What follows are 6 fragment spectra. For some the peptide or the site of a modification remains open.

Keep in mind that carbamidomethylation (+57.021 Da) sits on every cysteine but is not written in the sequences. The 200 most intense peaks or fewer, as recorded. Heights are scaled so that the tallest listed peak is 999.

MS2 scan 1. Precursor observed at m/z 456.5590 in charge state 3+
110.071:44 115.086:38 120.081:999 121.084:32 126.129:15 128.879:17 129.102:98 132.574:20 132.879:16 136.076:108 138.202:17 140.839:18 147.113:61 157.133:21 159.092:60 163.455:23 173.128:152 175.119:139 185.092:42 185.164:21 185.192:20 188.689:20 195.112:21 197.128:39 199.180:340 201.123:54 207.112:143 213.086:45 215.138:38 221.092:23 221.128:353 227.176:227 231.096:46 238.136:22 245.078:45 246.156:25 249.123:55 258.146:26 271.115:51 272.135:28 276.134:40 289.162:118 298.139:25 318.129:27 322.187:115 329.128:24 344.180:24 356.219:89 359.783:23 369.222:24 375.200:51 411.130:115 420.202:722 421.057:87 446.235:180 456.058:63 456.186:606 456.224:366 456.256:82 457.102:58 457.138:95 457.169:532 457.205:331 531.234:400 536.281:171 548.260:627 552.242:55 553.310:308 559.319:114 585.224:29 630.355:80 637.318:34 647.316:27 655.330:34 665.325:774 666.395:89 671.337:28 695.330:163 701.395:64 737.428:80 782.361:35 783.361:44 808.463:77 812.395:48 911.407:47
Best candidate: LLETESFQMNR - firm
Modified residues: none
Explained intensity: 39%
Backbone bonds with an ion: 9 of 10
Ion assignments: y1 at 175.119, y2 at 289.162, y3 at 420.202, y4 at 548.260, y5 at 695.330, y6 at 782.361, y7 at 911.407, b2 at 227.176, b3 at 356.219, y2-17 at 272.135, y4-17 at 531.234, b6-18 at 655.330, a2 at 199.180, int ET-18 at 213.086, int ET at 231.096, int FQ at 276.134, int TES at 318.129, int LET at 344.180, imm. F at 120.081, imm. F 13C at 121.084

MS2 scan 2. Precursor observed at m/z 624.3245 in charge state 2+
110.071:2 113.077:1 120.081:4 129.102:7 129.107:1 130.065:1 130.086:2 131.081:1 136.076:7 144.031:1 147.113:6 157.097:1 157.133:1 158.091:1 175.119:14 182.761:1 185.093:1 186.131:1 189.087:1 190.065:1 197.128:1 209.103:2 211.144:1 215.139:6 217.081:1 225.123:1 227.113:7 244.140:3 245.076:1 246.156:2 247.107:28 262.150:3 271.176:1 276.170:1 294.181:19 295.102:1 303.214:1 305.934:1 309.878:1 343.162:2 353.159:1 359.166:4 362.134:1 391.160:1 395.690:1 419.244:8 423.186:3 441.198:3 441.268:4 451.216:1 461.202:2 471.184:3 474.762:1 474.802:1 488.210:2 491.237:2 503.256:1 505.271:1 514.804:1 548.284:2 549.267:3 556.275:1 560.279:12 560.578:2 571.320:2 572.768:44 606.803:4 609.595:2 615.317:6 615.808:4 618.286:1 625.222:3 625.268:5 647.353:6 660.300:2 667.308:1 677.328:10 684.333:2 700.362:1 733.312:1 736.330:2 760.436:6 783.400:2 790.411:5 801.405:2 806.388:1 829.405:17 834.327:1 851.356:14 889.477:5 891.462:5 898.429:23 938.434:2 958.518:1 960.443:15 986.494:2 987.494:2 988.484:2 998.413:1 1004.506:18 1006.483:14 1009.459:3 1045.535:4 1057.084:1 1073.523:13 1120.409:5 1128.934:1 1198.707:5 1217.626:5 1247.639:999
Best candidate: SRDEIVEMIR - good
Modified residues: none
Explained intensity: 78%
Backbone bonds with an ion: 8 of 9
Ion assignments: y1 at 175.119, y3 at 419.244, y4 at 548.284, y5 at 647.353, y6 at 760.436, y7 at 889.477, y8 at 1004.506, b2 at 244.140, b3 at 359.166, b4 at 488.210, b6 at 700.362, b7 at 829.405, b8 at 960.443, b9 at 1073.523, y1-17 at 158.091, y2-17 at 271.176, y8-18 at 986.494, b2-17 at 227.113, b4-17 at 471.184, a7 at 801.405, a9 at 1045.535, parent-18^2+ at 615.317, parent-17^2+ at 615.808, parent at 1247.639, y8-18 13C at 987.494

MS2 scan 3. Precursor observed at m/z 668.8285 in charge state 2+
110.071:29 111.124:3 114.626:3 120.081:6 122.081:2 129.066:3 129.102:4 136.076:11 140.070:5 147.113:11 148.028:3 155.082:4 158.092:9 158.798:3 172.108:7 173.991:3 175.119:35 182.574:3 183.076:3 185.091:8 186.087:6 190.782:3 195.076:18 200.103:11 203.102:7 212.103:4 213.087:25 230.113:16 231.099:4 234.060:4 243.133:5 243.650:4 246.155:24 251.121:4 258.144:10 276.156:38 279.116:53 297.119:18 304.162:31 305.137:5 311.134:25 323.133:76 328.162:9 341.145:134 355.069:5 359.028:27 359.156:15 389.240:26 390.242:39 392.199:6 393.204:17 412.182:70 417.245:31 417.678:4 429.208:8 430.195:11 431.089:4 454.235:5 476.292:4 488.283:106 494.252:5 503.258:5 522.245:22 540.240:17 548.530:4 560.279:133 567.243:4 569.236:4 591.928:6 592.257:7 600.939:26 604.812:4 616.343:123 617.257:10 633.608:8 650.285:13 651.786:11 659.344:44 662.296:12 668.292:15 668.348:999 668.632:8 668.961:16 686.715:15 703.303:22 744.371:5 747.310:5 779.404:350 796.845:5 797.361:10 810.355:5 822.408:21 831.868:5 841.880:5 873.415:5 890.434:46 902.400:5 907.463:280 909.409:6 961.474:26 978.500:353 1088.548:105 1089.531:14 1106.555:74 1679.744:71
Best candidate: ETQAQYQALER - firm
Modified residues: none
Explained intensity: 49%
Backbone bonds with an ion: 9 of 10
Ion assignments: y1 at 175.119, y2 at 304.162, y3 at 417.245, y4 at 488.283, y5 at 616.343, y6 at 779.404, y7 at 907.463, y7^2+ at 454.235, y8 at 978.500, y9 at 1106.555, b2 at 231.099, b3 at 359.156, b4 at 430.195, y1-17 at 158.092, y7-17 at 890.434, y8-17 at 961.474, y9-18 at 1088.548, y9-17 at 1089.531, b2-18 at 213.087, b3-18 at 341.145, b4-18 at 412.182, b5-18 at 540.240, b6-18 at 703.303, b8-18 at 902.400, a2 at 203.102, int QA-28 at 172.108, int QA at 200.103, int TQ-18 at 212.103, int TQ at 230.113, int LE at 243.133, int QAQ at 328.162, int TQAQ at 429.208, imm. Y at 136.076

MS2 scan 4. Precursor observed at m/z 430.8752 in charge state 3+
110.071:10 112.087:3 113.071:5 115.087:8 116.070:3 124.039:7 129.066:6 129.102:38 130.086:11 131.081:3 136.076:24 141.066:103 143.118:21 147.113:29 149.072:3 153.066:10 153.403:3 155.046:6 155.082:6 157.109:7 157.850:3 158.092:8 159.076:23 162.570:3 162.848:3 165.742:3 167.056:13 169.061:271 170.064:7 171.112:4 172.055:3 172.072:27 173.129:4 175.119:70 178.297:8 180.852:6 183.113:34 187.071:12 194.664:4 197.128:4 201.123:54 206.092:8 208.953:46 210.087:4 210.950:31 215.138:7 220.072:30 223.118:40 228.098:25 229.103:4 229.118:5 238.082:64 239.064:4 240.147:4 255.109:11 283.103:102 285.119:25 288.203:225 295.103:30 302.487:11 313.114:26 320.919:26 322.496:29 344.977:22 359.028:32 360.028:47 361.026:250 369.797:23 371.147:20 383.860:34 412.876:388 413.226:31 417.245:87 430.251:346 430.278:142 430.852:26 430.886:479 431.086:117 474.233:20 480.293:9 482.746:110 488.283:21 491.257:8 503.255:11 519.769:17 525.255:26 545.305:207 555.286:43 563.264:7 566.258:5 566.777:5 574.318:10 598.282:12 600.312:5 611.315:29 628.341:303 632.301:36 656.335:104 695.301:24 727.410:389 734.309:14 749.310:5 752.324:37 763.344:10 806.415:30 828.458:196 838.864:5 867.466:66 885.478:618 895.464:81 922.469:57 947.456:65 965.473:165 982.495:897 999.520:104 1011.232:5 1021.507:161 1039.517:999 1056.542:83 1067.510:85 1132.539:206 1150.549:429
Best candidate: ASGVQVADEVCR - tentative
Ion assignments: y1 at 175.119, y4 at 563.264, y6 at 749.310, y10 at 1132.539, y10^2+ at 566.777, b2 at 159.076, y1-18 at 157.109, y1-17 at 158.092, b2-18 at 141.066, a2 at 131.081, imm. R-17 at 112.087

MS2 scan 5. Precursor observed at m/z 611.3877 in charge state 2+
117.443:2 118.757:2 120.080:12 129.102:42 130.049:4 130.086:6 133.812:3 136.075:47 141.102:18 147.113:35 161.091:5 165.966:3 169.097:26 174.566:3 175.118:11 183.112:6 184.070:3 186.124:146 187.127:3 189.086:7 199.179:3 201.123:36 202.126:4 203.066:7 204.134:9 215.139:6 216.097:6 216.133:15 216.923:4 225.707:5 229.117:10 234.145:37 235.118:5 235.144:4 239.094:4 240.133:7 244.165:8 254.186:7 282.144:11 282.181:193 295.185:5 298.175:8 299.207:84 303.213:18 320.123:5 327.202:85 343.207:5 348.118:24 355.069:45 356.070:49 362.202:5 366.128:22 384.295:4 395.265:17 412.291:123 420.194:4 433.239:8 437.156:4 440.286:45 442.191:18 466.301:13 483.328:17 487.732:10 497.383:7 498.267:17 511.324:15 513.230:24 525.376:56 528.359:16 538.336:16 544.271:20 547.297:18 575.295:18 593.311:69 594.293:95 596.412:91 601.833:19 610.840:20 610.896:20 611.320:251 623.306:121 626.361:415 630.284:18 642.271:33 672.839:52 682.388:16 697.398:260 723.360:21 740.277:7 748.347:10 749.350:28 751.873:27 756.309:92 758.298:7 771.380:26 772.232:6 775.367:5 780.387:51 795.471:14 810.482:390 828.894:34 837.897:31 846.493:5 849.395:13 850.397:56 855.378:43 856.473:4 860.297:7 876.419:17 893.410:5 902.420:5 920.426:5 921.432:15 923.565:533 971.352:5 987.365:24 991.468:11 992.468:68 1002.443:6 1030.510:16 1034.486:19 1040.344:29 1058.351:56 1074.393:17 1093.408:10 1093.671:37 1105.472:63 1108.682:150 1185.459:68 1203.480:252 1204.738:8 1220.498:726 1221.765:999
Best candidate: LAPLTTPKPRK - firm
Modified residues: none
Explained intensity: 35%
Backbone bonds with an ion: 6 of 10
Ion assignments: y1 at 147.113, y2 at 303.213, y4 at 528.359, y10 at 1108.682, b3 at 282.181, b4 at 395.265, b10^2+ at 538.336, y1-18 at 129.102, y1-17 at 130.086, y7-17 at 810.482, y8-17 at 923.565, a3 at 254.186, parent at 1221.765, int TPK at 327.202

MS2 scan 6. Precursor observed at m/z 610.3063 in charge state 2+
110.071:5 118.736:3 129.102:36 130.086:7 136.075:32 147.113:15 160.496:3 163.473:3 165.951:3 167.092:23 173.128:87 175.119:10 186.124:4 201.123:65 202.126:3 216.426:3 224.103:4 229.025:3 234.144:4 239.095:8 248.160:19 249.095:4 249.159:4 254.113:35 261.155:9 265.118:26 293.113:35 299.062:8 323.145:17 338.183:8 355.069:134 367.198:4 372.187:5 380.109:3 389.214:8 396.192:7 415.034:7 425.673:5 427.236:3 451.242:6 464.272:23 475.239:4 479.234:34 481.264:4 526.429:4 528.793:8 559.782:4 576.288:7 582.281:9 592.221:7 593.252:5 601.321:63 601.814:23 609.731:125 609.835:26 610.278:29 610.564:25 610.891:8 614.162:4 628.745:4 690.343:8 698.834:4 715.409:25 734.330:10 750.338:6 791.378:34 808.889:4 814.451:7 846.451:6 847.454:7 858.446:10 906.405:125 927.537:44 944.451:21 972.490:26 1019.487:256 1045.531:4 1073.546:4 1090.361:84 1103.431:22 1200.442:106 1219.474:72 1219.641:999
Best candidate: TVIDSQTHYR - good
Modified residues: none
Explained intensity: 22%
Backbone bonds with an ion: 8 of 9
Ion assignments: y1 at 175.119, y2 at 338.183, y3 at 475.239, y4 at 576.288, y6 at 791.378, y6^2+ at 396.192, y7 at 906.405, y8 at 1019.487, y9^2+ at 559.782, b2 at 201.123, a2 at 173.128, imm. H at 110.071, imm. Y at 136.075, b2 13C at 202.126

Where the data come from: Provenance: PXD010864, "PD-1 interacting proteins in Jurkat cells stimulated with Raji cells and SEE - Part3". The sample under study is from Homo sapiens. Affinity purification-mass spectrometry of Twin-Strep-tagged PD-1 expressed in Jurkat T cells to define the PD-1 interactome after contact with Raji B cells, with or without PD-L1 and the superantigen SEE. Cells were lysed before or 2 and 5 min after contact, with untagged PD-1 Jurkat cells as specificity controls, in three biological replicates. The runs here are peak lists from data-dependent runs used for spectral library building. Proteins were subjected to digestion with trypsin. Spectra were acquired on Orbitrap Fusion Lumos. Fragments with a clear isotope pattern were recalculated as singly charged ions.